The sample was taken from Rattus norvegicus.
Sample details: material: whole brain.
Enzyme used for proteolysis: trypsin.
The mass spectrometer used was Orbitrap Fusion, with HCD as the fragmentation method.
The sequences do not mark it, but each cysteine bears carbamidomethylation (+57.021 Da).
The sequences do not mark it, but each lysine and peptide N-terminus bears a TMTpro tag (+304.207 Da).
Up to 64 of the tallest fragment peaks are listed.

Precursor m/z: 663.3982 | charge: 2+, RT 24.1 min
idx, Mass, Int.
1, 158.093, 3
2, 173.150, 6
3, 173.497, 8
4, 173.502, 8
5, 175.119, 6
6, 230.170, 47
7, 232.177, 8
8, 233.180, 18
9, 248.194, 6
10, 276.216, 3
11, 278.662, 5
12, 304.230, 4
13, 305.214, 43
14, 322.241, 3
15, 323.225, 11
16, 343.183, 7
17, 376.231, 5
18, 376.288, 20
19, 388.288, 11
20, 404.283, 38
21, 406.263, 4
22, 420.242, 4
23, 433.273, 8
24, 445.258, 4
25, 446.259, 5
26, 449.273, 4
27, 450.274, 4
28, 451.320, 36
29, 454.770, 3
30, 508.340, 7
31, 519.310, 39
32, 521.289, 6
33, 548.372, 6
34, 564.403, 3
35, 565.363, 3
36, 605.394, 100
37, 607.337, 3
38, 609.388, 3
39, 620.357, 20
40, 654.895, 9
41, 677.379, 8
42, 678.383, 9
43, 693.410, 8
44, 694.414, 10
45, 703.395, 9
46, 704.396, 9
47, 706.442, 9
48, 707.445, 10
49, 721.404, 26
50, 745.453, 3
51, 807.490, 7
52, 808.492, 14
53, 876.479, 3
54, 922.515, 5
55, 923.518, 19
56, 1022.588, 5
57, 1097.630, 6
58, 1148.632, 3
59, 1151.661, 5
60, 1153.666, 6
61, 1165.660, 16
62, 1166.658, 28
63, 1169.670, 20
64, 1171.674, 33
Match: VDTTPGK - 0.99
Elemental formula: C46[13C]14H102N10[15N]4O18
Theoretical neutral mass: 1324.7848 Da
Precursor mass error: -2.2 ppm
Bond coverage: 6 of 6
From protein: Spermatogenesis-associated protein 2 (Spata2, Q66HP6)
Residues: 21-27
Measured neutral mass: 1324.782 Da
Residues the ladder does not order: none
Peaks accounted for:
305.214  whole tag
376.288  a1
404.283  b1
451.320  y1
508.340  y2
519.310  b2
605.394  y3
620.357  b3
693.410  a4
703.395  b4-H2O
706.442  y4
721.404  b4
807.490  y5
922.515  y6